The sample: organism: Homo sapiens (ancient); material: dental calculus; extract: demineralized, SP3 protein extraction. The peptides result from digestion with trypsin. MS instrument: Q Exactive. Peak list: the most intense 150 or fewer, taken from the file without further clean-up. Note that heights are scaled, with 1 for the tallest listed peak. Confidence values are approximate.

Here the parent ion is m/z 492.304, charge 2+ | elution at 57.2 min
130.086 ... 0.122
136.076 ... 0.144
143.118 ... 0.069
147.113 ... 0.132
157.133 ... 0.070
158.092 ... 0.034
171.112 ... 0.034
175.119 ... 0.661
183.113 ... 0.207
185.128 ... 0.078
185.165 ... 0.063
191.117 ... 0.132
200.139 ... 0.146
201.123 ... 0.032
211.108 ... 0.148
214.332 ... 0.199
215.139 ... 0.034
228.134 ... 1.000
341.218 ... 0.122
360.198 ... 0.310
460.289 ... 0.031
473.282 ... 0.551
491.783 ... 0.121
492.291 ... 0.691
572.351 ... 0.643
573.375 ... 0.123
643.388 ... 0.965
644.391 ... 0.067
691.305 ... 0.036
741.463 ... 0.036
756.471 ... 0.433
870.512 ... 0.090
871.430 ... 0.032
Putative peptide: LNIAVIGAGR, 0.99
Chemical formula: C43H78N14O12; Theoretical neutral mass: 982.5924 Da; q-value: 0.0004; Observed mass: 982.593 Da; Order not shown by the fragments: G7-G9
Matched peaks:
  228.134 b2
  643.388 y7
  175.119 y1
  572.351 y6
  473.282 y5
  756.471 y8
  360.198 y4
  211.108 b2-NH3
  200.139 a2
  341.218 b3
  870.512 y9
  185.128 internal IA
  157.133 internal IA-CO
  143.118 internal AV-CO
  644.391 y7 13C
  171.112 internal AV
  158.092 y1-NH3